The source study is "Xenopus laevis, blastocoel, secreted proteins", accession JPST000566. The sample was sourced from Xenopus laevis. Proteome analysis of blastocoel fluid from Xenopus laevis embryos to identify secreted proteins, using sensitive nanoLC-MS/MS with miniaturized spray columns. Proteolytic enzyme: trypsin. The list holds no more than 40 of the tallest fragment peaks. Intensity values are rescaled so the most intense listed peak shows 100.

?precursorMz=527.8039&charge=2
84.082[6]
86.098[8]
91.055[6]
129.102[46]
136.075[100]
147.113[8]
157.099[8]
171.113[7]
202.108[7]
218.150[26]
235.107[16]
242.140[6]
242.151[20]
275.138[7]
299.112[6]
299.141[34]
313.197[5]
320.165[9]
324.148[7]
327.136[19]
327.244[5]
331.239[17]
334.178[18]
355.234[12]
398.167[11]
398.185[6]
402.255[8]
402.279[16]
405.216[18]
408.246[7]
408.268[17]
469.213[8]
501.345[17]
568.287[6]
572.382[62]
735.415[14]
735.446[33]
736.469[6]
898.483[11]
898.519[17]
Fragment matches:
- 84.082: imm(K-17)
- 86.098: imm(L/I)
- 129.102: a2
- 136.075: imm(Y)
- 147.113: y1
- 157.099: b2
- 171.113: int. AV
- 218.150: y2
- 235.107: int. YA
- 242.151: int. AVA
- 299.141: int. YY-28
- 320.165: b3
- 327.136: int. YY
- 331.239: y3
- 334.178: int. YAV
- 355.234: int. AVAI
- 402.279: y4
- 405.216: int. YAVA
- 501.345: y5
- 572.382: y6
- 735.446: y7
- 898.519: y8
Candidates, best first: {"GVYYAVAIAK": "99%"}
Mass error: +7.0 ppm; Cleavages seen: 8 of 9; Neutral mass: 1053.593 Da; Residues the ladder does not order: G1-V2